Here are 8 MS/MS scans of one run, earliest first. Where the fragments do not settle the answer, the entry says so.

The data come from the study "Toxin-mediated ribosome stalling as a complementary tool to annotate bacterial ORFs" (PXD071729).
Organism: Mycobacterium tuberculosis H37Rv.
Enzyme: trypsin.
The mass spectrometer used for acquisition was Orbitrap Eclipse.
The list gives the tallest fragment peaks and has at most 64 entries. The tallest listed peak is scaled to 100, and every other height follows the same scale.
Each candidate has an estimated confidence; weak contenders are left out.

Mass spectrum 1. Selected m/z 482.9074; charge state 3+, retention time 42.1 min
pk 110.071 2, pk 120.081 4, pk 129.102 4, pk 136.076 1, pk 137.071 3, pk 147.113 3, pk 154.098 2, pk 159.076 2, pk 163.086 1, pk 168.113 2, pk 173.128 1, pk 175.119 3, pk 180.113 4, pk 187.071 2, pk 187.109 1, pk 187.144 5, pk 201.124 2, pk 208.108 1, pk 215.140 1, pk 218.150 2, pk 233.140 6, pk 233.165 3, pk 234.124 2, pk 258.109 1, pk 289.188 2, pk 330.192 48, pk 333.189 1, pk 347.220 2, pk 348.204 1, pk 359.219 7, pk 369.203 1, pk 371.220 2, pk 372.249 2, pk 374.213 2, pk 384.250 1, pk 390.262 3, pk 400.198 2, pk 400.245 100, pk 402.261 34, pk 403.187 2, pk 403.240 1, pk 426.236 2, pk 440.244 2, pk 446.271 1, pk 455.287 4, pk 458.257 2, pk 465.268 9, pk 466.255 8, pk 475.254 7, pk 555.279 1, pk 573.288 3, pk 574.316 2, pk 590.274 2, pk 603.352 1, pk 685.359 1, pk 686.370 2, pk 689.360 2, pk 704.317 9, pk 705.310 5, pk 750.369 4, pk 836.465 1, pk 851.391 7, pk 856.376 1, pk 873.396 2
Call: KTDLN[Deamidated]ANDVDAAAK, probability 85%; or other, probability 15%
Intensity explained: 9%; Bond coverage: 7 of 13
Interpreted peaks: 147.113 (y1 +K), 218.150 (y2 +A), 289.188 (y3 +A), 475.254 (y5 +DA), 574.316 (y6 +V), 458.257 (b4), 573.288 (b5 +N[Deamidated]), 873.396 (b8 +AND), 129.102 (y1-H2O), 201.124 (y2-NH3), 555.279 (b5-H2O), 856.376 (b8-NH3)

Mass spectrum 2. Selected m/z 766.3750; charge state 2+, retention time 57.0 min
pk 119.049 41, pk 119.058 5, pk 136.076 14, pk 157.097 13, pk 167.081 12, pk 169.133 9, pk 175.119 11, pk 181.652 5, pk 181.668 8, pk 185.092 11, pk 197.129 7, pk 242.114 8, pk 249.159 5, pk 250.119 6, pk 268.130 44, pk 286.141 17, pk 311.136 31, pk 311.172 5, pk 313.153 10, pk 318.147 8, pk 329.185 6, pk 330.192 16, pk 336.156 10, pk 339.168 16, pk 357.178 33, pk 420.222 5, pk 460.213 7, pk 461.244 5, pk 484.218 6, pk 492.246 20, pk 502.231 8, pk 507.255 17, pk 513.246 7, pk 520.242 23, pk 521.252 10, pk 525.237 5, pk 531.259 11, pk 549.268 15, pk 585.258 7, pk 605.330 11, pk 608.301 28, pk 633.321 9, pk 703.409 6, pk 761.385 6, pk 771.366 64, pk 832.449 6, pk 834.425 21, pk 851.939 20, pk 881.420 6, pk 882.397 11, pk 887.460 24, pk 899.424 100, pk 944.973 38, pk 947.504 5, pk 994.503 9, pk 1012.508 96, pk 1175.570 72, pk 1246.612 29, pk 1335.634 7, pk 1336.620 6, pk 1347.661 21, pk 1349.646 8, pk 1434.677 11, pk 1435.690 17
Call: PSTAYLQYTSGSTR, probability 99%
Intensity explained: 67%; Bond coverage: 11 of 13
Interpreted peaks: 175.119 (y1 +R), 420.222 (y4 +GST), 507.255 (y5 +S), 608.301 (y6 +T), 771.366 (y7 +Y), 899.424 (y8 +Q), 1012.508 (y9 +L), 1175.570 (y10 +Y), 1246.612 (y11 +A), 1347.661 (y12 +T), 1434.677 (y13 +S), 185.092 (b2 +PS), 286.141 (b3 +T), 357.178 (b4 +A), 520.242 (b5 +Y), 633.321 (b6 +L), 761.385 (b7 +Q), 881.420 (y8-H2O), 882.397 (y8-NH3), 994.503 (y9-H2O), 167.081 (b2-H2O), 268.130 (b3-H2O), 339.168 (b4-H2O), 502.231 (b5-H2O), 157.097 (a2), 329.185 (a4), 492.246 (a5), 605.330 (a6), 318.147 (int TAY-H2O), 336.156 (int TAY), 136.076 (Y immonium), 1435.690 (y13 isotope)

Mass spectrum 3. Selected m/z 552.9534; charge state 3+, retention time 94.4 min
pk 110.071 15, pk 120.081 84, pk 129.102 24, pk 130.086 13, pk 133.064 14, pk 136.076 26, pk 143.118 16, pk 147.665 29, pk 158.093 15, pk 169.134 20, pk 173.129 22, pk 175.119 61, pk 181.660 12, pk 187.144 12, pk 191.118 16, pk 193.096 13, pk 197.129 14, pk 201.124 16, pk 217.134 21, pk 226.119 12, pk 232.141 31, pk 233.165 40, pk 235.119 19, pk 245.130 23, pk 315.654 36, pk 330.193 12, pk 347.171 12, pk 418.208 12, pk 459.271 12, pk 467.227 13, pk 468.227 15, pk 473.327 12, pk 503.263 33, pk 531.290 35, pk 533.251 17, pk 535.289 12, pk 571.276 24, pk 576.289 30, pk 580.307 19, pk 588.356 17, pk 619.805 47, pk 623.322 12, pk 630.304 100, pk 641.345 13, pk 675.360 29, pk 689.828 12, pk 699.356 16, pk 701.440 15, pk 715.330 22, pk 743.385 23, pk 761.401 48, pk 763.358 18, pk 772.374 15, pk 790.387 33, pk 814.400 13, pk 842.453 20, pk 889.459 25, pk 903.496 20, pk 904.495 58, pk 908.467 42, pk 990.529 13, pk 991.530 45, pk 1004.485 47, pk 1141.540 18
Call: AVQTDAEVVLPWDGR via the M+1 peak, probability 99%
Intensity explained: 26%; Bond coverage: 8 of 14
Interpreted peaks: 175.119 (y1 +R), 232.141 (y2 +G), 347.171 (y3 +D), 533.251 (y4 +W), 630.304 (y5 +P), 315.654 (y5^2), 743.385 (y6 +L), 842.453 (y7 +V), 715.330 (b7), 814.400 (b8 +V), 158.093 (y1-NH3), 619.805 (y11-H2O^2), 143.118 (a2)

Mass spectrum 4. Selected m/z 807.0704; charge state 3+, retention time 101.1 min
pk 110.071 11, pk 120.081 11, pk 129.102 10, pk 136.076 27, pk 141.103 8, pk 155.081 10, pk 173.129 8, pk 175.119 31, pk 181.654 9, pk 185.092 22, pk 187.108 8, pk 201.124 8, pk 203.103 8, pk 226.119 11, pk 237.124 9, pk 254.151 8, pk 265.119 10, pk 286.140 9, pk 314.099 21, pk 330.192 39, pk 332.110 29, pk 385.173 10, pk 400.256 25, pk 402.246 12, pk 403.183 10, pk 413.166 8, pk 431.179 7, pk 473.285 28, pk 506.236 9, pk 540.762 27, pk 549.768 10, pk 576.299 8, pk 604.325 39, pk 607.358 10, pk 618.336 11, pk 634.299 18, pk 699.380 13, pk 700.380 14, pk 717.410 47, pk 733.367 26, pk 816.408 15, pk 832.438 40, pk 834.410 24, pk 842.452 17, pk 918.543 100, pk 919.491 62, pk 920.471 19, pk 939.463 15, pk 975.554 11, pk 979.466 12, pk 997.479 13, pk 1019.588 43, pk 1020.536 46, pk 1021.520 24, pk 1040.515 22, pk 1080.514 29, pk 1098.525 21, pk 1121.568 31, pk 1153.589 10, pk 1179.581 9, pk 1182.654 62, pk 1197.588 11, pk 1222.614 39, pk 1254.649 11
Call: DPVGHQVTYTVTTTSDLMANIR, probability 99%
Intensity explained: 47%; Bond coverage: 14 of 21
Interpreted peaks: 175.119 (y1 +R), 402.246 (y3 +NI), 473.285 (y4 +A), 604.325 (y5 +M), 717.410 (y6 +L), 832.438 (y7 +D), 1121.568 (y10 +TTS), 1222.614 (y11 +T), 506.236 (b5), 634.299 (b6 +Q), 733.367 (b7 +V), 834.410 (b8 +T), 997.479 (b9 +Y), 1098.525 (b10 +T), 549.768 (b10^2), 1197.588 (b11 +V), 700.380 (y6-NH3), 816.408 (b8-H2O), 979.466 (b9-H2O), 1080.514 (b10-H2O), 540.762 (b10-H2O^2), 1179.581 (b11-H2O), 185.092 (a2), 173.129 (int VT-CO), 201.124 (int VT), 203.103 (int TT), 237.124 (int TY-CO), 254.151 (int PVG), 265.119 (int TY), 618.336 (int PVGHQV), 110.071 (H immonium), 136.076 (Y immonium)

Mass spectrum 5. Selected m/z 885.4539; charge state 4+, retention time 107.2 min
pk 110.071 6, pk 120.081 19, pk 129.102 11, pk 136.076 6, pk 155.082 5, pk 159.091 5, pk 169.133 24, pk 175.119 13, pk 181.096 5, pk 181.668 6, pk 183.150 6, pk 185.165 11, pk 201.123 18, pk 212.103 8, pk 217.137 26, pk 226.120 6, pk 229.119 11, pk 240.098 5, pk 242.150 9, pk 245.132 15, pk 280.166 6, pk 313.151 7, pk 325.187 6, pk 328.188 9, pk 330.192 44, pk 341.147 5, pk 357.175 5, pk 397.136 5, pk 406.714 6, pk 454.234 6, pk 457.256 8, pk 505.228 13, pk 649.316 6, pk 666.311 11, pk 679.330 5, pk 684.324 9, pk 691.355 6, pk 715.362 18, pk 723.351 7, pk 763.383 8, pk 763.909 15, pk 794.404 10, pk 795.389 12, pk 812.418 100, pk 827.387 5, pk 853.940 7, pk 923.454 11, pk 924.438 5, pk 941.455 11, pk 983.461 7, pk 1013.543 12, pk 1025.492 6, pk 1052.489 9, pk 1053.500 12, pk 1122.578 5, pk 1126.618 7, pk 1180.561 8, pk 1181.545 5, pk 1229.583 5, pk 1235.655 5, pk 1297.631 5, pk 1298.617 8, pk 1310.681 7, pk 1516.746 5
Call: IMAGLDKPNNGDAFLATGATVGILQQEPPLNEDK via the M+1 peak, probability 60%; or other, probability 40%
Interpreted peaks: 505.228 (y4), 715.362 (y6 +PL), 812.418 (y7 +P), 406.714 (y7^2), 941.455 (y8 +E), 1310.681 (y11 +LQQ), 245.132 (b2 +IM), 1297.631 (b13), 649.316 (b13^2), 129.102 (y1-H2O), 794.404 (y7-H2O), 795.389 (y7-NH3), 924.438 (y8-NH3), 1052.489 (y9-NH3), 1180.561 (y10-NH3), 923.454 (b9-NH3), 217.137 (a2), 201.123 (int TV), 212.103 (int PN), 229.119 (int LD), 242.150 (int LQ), 325.187 (int PLN), 357.175 (int LNE), 454.234 (int PLNE), 666.311 (int PPLNED), 120.081 (F immonium), 1053.500 (y9-NH3 isotope)

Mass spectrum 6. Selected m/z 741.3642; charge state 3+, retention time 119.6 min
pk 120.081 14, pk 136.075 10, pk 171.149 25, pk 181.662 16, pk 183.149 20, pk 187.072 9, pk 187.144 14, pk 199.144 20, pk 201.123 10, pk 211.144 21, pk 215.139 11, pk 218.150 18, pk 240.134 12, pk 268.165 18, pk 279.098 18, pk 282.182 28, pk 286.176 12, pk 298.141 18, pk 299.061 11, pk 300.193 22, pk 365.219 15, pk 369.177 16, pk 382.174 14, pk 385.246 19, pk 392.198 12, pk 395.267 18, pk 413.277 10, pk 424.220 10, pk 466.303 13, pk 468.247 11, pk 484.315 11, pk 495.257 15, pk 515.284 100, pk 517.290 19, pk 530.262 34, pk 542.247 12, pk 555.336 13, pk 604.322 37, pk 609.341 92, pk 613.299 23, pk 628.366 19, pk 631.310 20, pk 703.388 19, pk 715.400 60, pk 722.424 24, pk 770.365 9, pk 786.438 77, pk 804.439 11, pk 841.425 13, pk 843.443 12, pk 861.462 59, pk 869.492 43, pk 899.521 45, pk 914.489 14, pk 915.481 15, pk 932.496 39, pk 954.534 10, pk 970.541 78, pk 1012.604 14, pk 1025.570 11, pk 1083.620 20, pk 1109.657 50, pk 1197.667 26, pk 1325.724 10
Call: YDAPLESDIDAVAGTVSGWVR via the M+1 peak, probability 90%
Intensity explained: 18%; Bond coverage: 7 of 20
Interpreted peaks: 517.290 (y4), 604.322 (y5 +S), 703.388 (y6 +V), 804.439 (y7 +T), 861.462 (y8 +G), 932.496 (y9 +A), 279.098 (b2 +YD), 843.443 (y8-H2O), 914.489 (y9-H2O), 282.182 (int APL), 542.247 (int PLESD), 136.075 (Y immonium)

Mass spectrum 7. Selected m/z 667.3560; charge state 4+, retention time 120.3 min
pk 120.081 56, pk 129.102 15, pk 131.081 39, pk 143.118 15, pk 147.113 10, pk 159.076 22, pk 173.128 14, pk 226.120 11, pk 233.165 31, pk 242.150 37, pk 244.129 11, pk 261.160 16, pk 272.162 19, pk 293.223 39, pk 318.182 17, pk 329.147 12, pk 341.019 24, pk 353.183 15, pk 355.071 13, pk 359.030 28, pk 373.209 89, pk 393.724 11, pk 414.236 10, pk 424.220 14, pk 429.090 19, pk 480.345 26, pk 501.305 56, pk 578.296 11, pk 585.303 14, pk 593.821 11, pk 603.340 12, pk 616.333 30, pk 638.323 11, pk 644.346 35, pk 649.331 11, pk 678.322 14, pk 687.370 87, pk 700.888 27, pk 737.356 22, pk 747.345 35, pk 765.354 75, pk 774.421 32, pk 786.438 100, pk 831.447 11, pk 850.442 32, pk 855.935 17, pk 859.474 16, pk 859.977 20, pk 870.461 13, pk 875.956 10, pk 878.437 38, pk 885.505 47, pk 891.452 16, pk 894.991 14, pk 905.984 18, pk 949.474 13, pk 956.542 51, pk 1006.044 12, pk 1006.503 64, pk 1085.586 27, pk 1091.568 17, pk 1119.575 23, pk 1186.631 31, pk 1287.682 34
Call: no confident match

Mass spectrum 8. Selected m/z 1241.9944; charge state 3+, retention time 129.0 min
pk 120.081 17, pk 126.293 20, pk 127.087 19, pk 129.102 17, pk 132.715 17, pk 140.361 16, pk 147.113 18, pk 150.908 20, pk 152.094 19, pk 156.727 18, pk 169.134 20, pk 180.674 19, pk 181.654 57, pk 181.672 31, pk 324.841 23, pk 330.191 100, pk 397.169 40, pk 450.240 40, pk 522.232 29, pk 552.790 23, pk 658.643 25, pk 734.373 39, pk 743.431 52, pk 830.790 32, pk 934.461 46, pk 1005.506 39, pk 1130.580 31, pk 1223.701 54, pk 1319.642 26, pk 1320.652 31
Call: SRYDEIVAAVTNFVTALPVGPPSDPAAQIGPLISEK via the M+1 peak, probability 55%; or SRYDEIVAAVTN[Deamidated]FVTALPVGPPSDPAAQIGPLISEK, probability 5%; or other, probability 40%
A deamidated peptide is hard to tell from a heavier isotope of the unmodified one.
Interpreted peaks, taking the likeliest candidate: 147.113 (y1 +K), 743.431 (y7), 1223.701 (y12), 522.232 (b4), 934.461 (b8), 1005.506 (b9 +A), 552.790 (b10^2 +V), 1319.642 (b12 +TN), 129.102 (y1-H2O), 120.081 (F immonium), 1320.652 (b12 isotope)